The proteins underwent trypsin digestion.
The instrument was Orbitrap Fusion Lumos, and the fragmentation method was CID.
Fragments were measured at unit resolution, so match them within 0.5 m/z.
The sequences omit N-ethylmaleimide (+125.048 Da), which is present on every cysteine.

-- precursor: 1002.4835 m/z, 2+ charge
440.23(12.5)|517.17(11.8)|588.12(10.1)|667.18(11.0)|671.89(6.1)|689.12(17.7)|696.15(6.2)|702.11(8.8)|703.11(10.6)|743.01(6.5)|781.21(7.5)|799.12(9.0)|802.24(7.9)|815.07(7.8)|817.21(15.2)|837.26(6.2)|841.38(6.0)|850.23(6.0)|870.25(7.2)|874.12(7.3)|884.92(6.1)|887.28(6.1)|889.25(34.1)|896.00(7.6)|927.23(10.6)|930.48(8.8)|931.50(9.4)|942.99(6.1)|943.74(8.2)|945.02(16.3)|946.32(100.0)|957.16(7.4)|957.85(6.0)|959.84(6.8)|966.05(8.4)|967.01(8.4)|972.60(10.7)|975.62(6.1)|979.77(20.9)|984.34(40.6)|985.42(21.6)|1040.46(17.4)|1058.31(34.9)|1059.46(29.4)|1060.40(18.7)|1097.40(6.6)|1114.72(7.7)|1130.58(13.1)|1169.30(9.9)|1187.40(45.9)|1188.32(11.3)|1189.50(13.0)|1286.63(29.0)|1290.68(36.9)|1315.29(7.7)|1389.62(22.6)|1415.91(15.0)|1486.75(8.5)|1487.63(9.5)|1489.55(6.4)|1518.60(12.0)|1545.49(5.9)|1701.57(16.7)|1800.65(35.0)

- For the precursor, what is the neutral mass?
  Applying (m/z − 1.00728) × 2 yields 2002.952 Da.

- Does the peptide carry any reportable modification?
  The answer is no.

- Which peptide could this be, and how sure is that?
  - GMSLEAEVGAIGGEEDGVVGK (0.99)

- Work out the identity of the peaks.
  703.11 -> y(7) | 889.25 -> y(9) | 946.32 -> y(10) | 1130.58 -> y(12) | 1187.40 -> y(13) | 1286.63 -> y(14) | 1486.75 -> y(16) | 817.21 -> b(8) | 874.12 -> b(9) | 1058.31 -> b(11) | 1545.49 -> b(16) | 1701.57 -> b(18) | 1800.65 -> b(19) | 799.12 -> b(8)-H2O | 927.23 -> b(10)-H2O | 1097.40 -> b(12)-H2O | 1188.32 -> y(13)+i | 1487.63 -> y(16)+i

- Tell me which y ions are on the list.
  y7, y9, y10, y12, y13, y14 and y16.

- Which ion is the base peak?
  You are looking at y(10) at m/z 946.32, which corresponds to the last 10 residues (GGEEDGVVGK), charge 1+.